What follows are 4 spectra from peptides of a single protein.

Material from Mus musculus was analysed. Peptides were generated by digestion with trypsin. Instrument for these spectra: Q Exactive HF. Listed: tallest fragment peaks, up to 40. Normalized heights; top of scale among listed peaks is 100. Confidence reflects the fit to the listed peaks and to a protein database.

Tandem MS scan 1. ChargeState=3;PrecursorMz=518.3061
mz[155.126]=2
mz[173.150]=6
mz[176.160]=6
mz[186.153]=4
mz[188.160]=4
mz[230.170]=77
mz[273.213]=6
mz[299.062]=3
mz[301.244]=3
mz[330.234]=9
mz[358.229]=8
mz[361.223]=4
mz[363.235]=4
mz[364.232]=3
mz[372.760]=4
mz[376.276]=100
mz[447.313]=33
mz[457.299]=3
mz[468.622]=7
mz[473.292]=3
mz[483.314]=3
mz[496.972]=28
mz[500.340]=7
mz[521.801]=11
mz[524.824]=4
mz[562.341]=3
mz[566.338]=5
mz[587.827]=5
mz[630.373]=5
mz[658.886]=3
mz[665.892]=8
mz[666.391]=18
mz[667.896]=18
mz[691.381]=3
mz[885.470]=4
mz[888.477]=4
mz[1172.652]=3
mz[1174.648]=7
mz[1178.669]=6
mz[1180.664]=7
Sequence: [TMT6plex]-QM[Oxidation]K[TMT6plex]EDAK[TMT6plex] (prob. 99%)
Identified fragments: {"y1": 376.28, "whole tag": 230.17, "y2": 447.31, "precursor-CH4SO(3+)": 496.97, "a1": 330.23, "b1": 358.23, "y5(2+)": 524.82, "y3": 562.34, "y4": 691.38}

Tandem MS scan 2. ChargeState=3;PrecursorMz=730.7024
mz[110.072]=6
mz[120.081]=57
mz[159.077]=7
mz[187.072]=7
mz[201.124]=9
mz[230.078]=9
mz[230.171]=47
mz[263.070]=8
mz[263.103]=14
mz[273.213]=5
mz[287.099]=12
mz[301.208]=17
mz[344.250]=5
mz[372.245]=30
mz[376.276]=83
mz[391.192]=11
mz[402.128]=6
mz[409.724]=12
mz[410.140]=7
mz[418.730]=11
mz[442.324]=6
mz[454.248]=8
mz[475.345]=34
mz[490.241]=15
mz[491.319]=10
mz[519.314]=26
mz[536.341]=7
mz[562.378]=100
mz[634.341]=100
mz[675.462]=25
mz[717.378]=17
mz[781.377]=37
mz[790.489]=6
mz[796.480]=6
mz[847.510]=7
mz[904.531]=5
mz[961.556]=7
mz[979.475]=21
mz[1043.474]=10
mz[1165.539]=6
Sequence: [TMT6plex]-AAFDM[Oxidation]FDADGGGDISVK[TMT6plex] (prob. 99%)
Identified fragments: {"b4": 634.34, "y3": 562.38, "y1": 376.28, "imm. F": 120.08, "whole tag": 230.17, "b5": 781.38, "y2": 475.35, "b2": 372.25, "b3": 519.31, "y4": 675.46, "b7-CH4SO": 979.48, "b1": 301.21, "b5-CH4SO": 717.38, "internal FD": 263.10, "internal DGGG": 287.10, "b7": 1043.47, "a3": 491.32, "internal IS": 201.12, "internal DGG": 230.08, "internal DM[Oxidation]": 263.07, "y6": 847.51, "internal DA-CO": 159.08, "y8": 961.56, "internal DA": 187.07, "internal FDM[Oxidation]": 410.14, "b9-CH4SO": 1165.54, "y5": 790.49, "y7": 904.53, "a2": 344.25, "a1": 273.21}

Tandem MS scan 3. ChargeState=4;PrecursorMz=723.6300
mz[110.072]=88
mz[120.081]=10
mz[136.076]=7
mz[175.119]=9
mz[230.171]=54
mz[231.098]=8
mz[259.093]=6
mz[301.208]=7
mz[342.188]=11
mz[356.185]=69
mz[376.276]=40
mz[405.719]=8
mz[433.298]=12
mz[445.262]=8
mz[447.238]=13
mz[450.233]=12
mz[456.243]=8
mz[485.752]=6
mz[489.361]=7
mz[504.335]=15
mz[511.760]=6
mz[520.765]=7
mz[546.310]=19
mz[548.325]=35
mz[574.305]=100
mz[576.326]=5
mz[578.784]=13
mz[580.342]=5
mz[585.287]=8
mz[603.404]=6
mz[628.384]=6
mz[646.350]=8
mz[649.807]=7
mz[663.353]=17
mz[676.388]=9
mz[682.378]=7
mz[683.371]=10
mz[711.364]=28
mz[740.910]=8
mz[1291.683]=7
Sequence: [TMT6plex]-ASGEHVTEEEIESLMK[TMT6plex]DGDK[TMT6plex] (prob. 99%)
Identified fragments: {"b4": 574.31, "imm. H": 110.07, "b5(2+)": 356.19, "whole tag": 230.17, "y1": 376.28, "y3": 548.33, "b5": 711.36, "a4": 546.31, "y4": 663.35, "b7-H2O(2+)": 447.24, "a5": 683.37, "y8(2+)": 676.39, "b6(2+)": 405.72, "b3": 445.26, "b7(2+)": 456.24, "internal TE": 231.10, "b9(2+)": 585.29, "y9(2+)": 740.91, "b10(2+)": 649.81, "b1": 301.21, "b8(2+)": 520.77, "internal EE": 259.09, "b8-H2O(2+)": 511.76, "y6(2+)": 576.33}

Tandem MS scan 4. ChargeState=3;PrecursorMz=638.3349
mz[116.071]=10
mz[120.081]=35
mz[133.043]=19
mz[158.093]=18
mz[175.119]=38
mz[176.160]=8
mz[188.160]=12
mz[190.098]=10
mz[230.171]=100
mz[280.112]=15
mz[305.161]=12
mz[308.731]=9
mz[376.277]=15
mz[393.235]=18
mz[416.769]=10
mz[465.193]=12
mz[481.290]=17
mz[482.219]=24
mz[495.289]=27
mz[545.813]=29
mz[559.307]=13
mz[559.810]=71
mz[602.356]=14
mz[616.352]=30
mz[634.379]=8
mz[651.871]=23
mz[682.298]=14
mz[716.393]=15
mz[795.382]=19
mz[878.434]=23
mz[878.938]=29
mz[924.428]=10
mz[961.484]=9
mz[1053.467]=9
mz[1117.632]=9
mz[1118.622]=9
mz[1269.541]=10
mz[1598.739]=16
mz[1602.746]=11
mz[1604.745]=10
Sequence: [TMT6plex]-GK[TMT6plex]SEEELAEC[Carbamidomethyl]FR (prob. 99%)
Identified fragments: {"whole tag": 230.17, "b6(2+)": 559.81, "y1": 175.12, "imm. F": 120.08, "b7(2+)": 616.35, "b5(2+)": 495.29, "y3": 482.22, "b8(2+)": 651.87, "y6": 795.38, "imm. C(cam)": 133.04, "y1-NH3": 158.09, "b9(2+)": 716.39, "y5": 682.30, "y3-NH3": 465.19, "y2-NH3": 305.16, "y10": 1269.54, "y7": 924.43, "b6": 1118.62, "y8": 1053.47}

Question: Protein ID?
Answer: Troponin C, skeletal muscle (Tnnc2, P20801).

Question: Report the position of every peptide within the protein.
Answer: AAFDMFDADGGGDISVK (22-38), QMKEDAK (83-89), GKSEEELAECFR (90-101), ASGEHVTEEEIESLMKDGDK (122-141).

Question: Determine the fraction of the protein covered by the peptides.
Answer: The coverage comes to 56 of 160 residues, or 35%.